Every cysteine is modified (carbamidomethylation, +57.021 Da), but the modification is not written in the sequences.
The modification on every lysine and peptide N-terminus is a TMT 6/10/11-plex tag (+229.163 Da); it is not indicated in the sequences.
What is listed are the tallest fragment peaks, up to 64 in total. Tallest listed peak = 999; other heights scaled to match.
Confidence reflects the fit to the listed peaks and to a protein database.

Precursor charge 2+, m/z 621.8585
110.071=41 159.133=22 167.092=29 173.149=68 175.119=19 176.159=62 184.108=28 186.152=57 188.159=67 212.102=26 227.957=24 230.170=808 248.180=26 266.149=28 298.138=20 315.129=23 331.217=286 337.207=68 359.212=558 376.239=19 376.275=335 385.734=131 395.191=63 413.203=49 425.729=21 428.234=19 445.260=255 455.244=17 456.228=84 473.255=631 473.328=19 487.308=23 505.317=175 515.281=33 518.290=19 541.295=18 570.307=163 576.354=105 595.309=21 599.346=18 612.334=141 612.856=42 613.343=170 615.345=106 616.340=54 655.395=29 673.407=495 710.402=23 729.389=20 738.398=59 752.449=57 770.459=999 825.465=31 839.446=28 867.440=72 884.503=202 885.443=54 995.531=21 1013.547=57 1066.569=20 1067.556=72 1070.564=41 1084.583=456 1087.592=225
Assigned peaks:
184.108,int NP-28
212.102,int NP
230.170,tag ion
266.149,int PPA
298.138,int PAE
331.217,a1
337.207,y4(2+)
359.212,b1
376.275,y1
385.734,y5(2+)
395.191,int PPAE
445.260,a2
455.244,b2-18
456.228,b2-17
473.255,b2
487.308,y2-18
505.317,y2
570.307,b3
576.354,y3
612.856,p-18(2+)
613.343,p-17(2+)
655.395,y4-18
673.407,y4
710.402,a5
738.398,b5
752.449,y5-18
770.459,y5
839.446,a6
867.440,b6
884.503,y6
Possible identities:
  ENPPAEK (confident, 99%)
Calculated monoisotopic mass: 1241.7021 Da; Matched intensity: 75%; Bonds covered: 6 of 6; Species: Drosophila melanogaster; Precursor neutral mass: 1241.702 Da; Residues whose order the peaks leave open: none

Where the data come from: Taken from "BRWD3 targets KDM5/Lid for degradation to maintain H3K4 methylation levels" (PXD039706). Taxon: Drosophila melanogaster. The protease used was trypsin. Spectra were recorded on Orbitrap Fusion using HCD fragmentation.